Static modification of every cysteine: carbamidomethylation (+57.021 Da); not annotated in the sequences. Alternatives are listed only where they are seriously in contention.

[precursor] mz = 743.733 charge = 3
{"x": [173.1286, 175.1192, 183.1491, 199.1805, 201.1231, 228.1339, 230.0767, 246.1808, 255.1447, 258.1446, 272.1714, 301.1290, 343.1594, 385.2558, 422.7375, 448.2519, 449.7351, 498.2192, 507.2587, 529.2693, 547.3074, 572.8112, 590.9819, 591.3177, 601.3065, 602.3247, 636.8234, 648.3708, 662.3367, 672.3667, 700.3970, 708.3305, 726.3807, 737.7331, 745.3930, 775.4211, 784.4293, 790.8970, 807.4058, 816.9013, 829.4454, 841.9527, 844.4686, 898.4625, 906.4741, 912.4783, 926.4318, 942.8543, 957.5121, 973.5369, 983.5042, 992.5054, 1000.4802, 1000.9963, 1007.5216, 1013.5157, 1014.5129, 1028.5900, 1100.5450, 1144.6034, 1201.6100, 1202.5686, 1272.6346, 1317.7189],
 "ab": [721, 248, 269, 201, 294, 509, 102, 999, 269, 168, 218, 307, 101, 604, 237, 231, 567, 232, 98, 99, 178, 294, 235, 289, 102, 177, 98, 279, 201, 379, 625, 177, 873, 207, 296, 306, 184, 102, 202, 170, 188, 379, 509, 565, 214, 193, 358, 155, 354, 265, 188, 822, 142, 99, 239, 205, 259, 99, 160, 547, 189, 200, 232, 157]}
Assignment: RIPQSYVIATSTHIDVSDVK
Confidence: almost certain
Mods: none
Molecular formula: C98H161N27O32
Share of listed intensity explained: 35%
Observed mass: 2228.177 Da
Labelled peaks: {"175.1192": "b3-H2O++", "246.1808": "y2+", "422.7375": "b7++", "507.2587": "y9++", "547.3074": "y5+", "601.3065": "y11++", "636.8234": "y12++", "662.3367": "y6+", "737.7331": "precursor-H2O+++", "745.3930": "b6+", "775.4211": "y7+", "784.4293": "b14++", "841.9527": "b15++", "844.4686": "b7+", "912.4783": "y8+", "983.5042": "b18-H2O++", "992.5054": "b18++", "1013.5157": "y9+", "1014.5129": "y9+ isotope", "1028.5900": "b9+", "1100.5450": "y10+", "1201.6100": "y11+", "1272.6346": "y12+", "1317.7189": "b12+"}

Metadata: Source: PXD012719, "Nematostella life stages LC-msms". The sample under study is from Nematostella vectensis. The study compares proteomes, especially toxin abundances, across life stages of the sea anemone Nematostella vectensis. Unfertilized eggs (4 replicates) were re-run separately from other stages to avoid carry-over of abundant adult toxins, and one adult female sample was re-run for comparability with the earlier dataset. Proteins were digested with trypsin. Run on Q Exactive, fragmented with HCD.